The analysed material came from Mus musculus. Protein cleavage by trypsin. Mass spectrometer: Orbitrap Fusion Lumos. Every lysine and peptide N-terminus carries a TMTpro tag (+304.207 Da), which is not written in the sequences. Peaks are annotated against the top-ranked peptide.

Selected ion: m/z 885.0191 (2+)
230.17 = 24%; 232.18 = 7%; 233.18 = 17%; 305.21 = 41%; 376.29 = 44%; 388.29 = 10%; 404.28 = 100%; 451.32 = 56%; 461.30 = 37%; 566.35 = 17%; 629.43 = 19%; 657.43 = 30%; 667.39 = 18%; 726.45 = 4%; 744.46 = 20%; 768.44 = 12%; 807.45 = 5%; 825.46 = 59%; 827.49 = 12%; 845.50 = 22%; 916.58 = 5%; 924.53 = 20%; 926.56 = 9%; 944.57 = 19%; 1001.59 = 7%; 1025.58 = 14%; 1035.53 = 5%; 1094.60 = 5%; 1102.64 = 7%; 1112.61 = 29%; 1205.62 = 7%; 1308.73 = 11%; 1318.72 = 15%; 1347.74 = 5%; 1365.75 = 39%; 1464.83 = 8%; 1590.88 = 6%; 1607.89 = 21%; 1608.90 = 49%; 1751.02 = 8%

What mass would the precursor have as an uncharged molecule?
Mass (neutral) 1768.024 Da, computed as (m/z − 1.00728) × 2.

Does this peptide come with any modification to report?
None to report.

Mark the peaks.
y1 +K 451.32
y2 +D 566.35
y3 +T 667.39
y4 +T 768.44
y5 +G 825.46
y6 +V 924.53
y7 +T 1025.58
y8 +S 1112.61
y10 +PV 1308.73
y11 +G 1365.75
b1 +V 404.28
b2 +G 461.30
b4 +PV 657.43
b5 +S 744.46
b6 +T 845.50
b7 +V 944.57
b8 +G 1001.59
b9 +T 1102.64
b11 +TD 1318.72
y5-H2O 807.45
y8-H2O 1094.60
y11-H2O 1347.74
b5-H2O 726.45
b6-H2O 827.49
b7-H2O 926.56
a1 376.29
a4 629.43
a7 916.58
cleaved tag 305.21

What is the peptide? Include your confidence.
VGPVSTVGTTDK 99%

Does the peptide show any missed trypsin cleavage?
No site was missed.

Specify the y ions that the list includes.
y1, y2, y3, y4, y5, y6, y7, y8, y10 and y11.

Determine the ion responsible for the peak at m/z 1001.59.
Ion b8 is the peak at m/z 1001.59: the first 8 residues (VGPVSTVG), charge 1+.

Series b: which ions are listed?
b1, b2, b4, b5, b6, b7, b8, b9 and b11.